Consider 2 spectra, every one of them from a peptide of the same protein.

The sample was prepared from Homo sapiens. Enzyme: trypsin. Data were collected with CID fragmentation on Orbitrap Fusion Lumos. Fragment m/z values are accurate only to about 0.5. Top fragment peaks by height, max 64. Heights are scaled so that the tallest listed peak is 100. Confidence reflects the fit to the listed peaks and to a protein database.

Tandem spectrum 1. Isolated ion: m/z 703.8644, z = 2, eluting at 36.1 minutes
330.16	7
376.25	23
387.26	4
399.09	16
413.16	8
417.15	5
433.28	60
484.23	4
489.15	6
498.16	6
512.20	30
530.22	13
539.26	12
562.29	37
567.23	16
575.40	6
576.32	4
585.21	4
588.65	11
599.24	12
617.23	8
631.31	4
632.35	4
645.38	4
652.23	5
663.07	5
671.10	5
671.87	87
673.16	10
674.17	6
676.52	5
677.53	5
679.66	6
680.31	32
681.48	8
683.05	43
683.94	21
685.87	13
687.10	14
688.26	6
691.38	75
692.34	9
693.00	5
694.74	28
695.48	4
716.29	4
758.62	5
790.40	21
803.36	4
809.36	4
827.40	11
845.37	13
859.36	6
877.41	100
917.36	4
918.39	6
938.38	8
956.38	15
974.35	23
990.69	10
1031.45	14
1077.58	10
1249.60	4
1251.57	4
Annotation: 376.25 (y1 +K[TMT6plex]) | 433.28 (y2 +G) | 562.29 (y3 +E) | 691.38 (y4 +E) | 790.40 (y5 +V) | 877.41 (y6 +S) | 990.69 (y7 +I) | 1077.58 (y8 +S) | 539.26 (y8++) | 330.16 (b3 +DDV) | 417.15 (b4 +S) | 530.22 (b5 +I) | 617.23 (b6 +S) | 716.29 (b7 +V) | 845.37 (b8 +E) | 974.35 (b9 +E) | 1031.45 (b10 +G) | 859.36 (y6-H2O) | 399.09 (b4-H2O) | 512.20 (b5-H2O) | 599.24 (b6-H2O) | 827.40 (b8-H2O) | 956.38 (b9-H2O) | 694.74 (prec-H2O++) | 692.34 (y4 iso1)
Assignment: DDVSISVEEGK[TMT6plex] 0.99

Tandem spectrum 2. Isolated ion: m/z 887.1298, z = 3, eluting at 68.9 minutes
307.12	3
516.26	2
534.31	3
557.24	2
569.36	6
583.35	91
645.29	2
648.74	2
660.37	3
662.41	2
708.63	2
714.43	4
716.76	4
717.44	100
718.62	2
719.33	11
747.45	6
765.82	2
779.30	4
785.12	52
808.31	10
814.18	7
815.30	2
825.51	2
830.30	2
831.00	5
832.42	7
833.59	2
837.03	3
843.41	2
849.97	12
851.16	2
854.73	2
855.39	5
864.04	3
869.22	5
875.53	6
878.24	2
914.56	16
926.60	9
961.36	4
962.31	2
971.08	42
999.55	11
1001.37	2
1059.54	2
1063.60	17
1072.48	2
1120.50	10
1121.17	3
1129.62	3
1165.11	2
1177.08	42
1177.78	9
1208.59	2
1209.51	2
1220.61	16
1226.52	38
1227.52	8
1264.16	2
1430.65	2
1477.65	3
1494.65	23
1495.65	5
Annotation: 307.12 (y3 +SSN) | 534.31 (y5 +NI) | 719.33 (y7 +GQ) | 832.42 (y8 +I) | 961.36 (y9 +E) | 1129.62 (y11 +PA) | 1226.52 (y12 +P) | 1494.65 (y15 +PGN) | 926.60 (y16++ +K[TMT6plex]) | 516.26 (b3 +[TMT6plex]-TGQ) | 645.29 (b4 +E) | 808.31 (b5 +Y) | 583.35 (b6++ +K[TMT6plex]) | 660.37 (b8++ +PG) | 717.44 (b9++ +N) | 765.82 (b10++ +P) | 849.97 (b12++ +PA) | 914.56 (b13++ +E) | 971.08 (b14++ +I) | 999.55 (b15++ +G) | 1120.50 (b17++ +QN) | 1177.08 (b18++ +I) | 1220.61 (b19++ +S) | 1264.16 (b20++ +S) | 1477.65 (y15-NH3) | 1063.60 (b16++ or y18-H2O++) | 833.59 (y8 iso1) | 962.31 (y9 iso1) | 1227.52 (y12 iso1) | 1495.65 (y15 iso1)
Assignment: [TMT6plex]-TGQEYK[TMT6plex]PGNPPAEIGQNISSN 0.99

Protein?
Bifunctional glutamate/proline--tRNA ligase (EPRS1, P07814).